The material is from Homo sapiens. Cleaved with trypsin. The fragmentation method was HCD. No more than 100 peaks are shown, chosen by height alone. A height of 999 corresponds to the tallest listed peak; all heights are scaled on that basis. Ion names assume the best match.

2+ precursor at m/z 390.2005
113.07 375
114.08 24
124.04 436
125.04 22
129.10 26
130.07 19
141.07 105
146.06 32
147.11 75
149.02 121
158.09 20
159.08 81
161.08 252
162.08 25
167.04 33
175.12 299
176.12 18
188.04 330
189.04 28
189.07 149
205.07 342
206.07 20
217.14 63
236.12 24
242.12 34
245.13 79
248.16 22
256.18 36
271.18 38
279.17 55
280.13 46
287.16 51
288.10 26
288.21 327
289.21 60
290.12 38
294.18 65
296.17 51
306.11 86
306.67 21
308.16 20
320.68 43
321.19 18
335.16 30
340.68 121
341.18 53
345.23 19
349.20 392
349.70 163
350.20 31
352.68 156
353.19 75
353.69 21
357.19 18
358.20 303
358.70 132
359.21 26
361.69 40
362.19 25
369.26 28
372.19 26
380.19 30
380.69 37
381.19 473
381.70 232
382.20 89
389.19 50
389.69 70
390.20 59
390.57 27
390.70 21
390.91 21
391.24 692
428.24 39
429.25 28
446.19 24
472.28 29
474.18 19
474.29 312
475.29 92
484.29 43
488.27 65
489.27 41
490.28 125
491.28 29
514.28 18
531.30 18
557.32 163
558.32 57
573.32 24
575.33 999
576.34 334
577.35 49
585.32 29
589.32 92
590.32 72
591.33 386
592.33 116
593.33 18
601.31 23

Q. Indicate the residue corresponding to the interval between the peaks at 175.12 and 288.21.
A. A gap of 113.09 fits leucine or isoleucine (L/I), residue mass 113.08.

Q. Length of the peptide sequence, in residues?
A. Its length is 6 residues.

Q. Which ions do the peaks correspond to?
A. 175.12 is y1 +R | 288.21 is y2 +L | 474.29 is y3 +W | 575.33 is y4 +T | 361.69 is y5²⁺ +M(ox) | 205.07 is b2 +GM(ox) | 306.11 is b3 +T | 158.09 is y1-NH3 | 271.18 is y2-NH3 | 557.32 is y4-H2O | 279.17 is y4-H2O²⁺ | 352.68 is y5-H2O²⁺ | 141.07 is b2-CH4SO | 242.12 is b3-CH4SO | 288.10 is b3-H2O | 474.18 is b4-H2O | 358.20 is prec-CH4SO²⁺ | 381.19 is prec-H2O²⁺ | 176.12 is y1 isotope | 206.07 is b2 isotope | 289.21 is y2 isotope | 353.19 is y5-H2O²⁺ isotope | 353.69 is y5-H2O²⁺ 2nd isotope | 358.70 is prec-CH4SO²⁺ isotope | 359.21 is prec-CH4SO²⁺ 2nd isotope | 362.19 is y5²⁺ isotope | 381.70 is prec-H2O²⁺ isotope | 382.20 is prec-H2O²⁺ 2nd isotope | 475.29 is y3 isotope | 558.32 is y4-H2O isotope | 576.34 is y4 isotope | 577.35 is y4 2nd isotope

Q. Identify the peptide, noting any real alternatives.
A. GM(ox)TWLR - very strong, 98%